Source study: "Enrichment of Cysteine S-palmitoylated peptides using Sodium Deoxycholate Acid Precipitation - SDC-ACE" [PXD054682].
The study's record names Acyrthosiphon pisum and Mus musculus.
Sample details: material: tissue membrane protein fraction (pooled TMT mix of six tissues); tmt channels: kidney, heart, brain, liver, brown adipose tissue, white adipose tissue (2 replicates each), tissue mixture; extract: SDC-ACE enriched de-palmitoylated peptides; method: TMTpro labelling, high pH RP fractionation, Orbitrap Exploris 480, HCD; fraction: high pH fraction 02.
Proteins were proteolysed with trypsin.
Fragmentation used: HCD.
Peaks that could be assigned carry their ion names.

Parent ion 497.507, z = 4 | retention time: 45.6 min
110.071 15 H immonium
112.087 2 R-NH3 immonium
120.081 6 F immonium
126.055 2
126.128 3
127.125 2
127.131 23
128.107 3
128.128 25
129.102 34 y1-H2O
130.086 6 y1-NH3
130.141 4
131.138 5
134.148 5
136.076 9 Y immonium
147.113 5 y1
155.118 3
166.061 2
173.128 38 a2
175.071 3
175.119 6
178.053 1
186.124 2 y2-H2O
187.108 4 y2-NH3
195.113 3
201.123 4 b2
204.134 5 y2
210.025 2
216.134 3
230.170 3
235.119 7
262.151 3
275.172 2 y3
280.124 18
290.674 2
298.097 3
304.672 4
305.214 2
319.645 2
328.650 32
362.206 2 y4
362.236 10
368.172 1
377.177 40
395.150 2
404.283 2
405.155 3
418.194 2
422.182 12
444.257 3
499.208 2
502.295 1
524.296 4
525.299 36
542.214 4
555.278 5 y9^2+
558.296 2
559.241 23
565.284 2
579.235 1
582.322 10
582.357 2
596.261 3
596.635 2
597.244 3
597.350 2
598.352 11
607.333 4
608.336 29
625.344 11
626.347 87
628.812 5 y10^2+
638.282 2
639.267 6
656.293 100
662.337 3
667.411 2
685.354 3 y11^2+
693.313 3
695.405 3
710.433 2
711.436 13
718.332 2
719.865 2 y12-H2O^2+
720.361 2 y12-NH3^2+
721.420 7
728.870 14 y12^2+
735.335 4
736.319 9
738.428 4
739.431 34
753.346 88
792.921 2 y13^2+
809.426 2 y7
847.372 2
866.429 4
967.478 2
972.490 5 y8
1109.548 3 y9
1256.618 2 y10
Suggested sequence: TVDSKSLFHYRQYSAGK
Estimated probability: 0.90
Modified residues: none; Theoretical neutral mass: 1985.9959 Da; Bond coverage: 12 of 16; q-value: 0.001